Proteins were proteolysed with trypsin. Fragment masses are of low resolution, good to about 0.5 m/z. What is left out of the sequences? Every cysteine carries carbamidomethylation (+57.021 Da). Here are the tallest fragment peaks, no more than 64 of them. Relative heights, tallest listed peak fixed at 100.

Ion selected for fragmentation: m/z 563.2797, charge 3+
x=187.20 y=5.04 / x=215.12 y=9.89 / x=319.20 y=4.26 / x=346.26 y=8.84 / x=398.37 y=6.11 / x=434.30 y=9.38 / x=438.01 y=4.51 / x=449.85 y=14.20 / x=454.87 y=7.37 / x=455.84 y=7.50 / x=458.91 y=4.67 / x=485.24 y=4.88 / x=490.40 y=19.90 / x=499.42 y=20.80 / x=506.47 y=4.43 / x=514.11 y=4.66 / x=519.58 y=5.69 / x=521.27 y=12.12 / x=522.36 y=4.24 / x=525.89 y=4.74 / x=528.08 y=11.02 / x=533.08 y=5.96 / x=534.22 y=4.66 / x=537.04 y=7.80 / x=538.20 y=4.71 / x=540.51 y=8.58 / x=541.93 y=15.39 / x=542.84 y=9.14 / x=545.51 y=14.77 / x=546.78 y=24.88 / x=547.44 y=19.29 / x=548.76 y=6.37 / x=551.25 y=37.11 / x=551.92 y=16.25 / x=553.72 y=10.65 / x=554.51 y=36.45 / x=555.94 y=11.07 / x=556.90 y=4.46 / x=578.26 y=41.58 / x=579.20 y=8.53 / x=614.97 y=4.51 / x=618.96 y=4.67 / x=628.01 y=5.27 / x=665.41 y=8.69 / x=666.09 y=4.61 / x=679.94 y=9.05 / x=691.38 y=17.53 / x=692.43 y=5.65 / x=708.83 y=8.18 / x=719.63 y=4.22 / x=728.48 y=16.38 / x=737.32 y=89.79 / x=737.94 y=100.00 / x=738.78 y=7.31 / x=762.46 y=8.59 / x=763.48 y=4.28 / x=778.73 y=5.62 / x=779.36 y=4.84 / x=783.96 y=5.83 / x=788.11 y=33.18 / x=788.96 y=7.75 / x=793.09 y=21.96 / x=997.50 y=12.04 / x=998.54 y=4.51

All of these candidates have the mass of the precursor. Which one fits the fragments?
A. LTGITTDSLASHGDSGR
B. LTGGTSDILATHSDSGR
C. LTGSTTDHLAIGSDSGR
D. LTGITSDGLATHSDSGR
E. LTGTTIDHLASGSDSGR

C - LTGSTTDHLAIGSDSGR.

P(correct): 0.99
Annotation: y15++ (737.32); y6 (578.26); y16++ (788.11); b11-H2O++ (546.78); b10++ (499.42); b10-H2O++ (490.40); y7 (691.38); y15-H2O++ (728.48); y5 (521.27); b10 (997.50); b11++ (555.94); b2 (215.12); y4 (434.30); y7++ (346.26); y13++ (665.41); y8 (762.46); y6 isotope (579.20); y14++ (708.83); y7 isotope (692.43); b13++ (628.01); a2 (187.20); b10 isotope (998.54); y12++ (614.97); y8 isotope (763.48); y3 (319.20); y5 isotope (522.36)